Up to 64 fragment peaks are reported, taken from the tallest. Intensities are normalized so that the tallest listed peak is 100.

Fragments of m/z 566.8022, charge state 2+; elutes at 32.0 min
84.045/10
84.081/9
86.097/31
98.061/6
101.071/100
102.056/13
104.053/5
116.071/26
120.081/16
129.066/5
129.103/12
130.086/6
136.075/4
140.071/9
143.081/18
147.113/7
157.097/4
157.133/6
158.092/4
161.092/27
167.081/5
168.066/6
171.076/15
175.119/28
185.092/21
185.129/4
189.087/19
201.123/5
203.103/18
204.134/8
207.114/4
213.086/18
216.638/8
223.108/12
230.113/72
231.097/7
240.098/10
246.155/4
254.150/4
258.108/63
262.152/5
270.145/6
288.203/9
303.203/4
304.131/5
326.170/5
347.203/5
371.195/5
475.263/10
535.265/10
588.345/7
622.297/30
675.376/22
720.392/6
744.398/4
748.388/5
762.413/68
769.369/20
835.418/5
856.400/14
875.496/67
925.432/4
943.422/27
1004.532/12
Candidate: [Carbamidomethyl]-AELSSLQTAR - 70%; or AE[Carbamidomethyl]LSSLQTAR - 10%; or other - 20%
The peaks do not settle the modification site.
Organism: Homo sapiens
Observed mass: 1131.590 Da
Labelled peaks (top candidate): 175.12 [y1 +R], 246.16 [y2 +A], 347.20 [y3 +T], 475.26 [y4 +Q], 588.35 [y5 +L], 675.38 [y6 +S], 762.41 [y7 +S], 875.50 [y8 +L], 1004.53 [y9 +E], 129.07 [b1 +[Carbamidomethyl]-A], 258.11 [b2 +E], 371.20 [b3 +L], 158.09 [y1-NH3], 744.40 [y7-H2O], 240.10 [b2-H2O], 769.37 [b7-NH3], 101.07 [a1], 230.11 [a2], 201.12 [int LS], 84.05 [Imm-E-H2O], 86.10 [Imm-L/I], 102.06 [Imm-E]

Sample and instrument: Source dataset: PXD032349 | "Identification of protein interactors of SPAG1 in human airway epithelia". The sample derives from Homo sapiens. The protease here was trypsin. Fragment spectra were generated by HCD and measured on Q Exactive HF.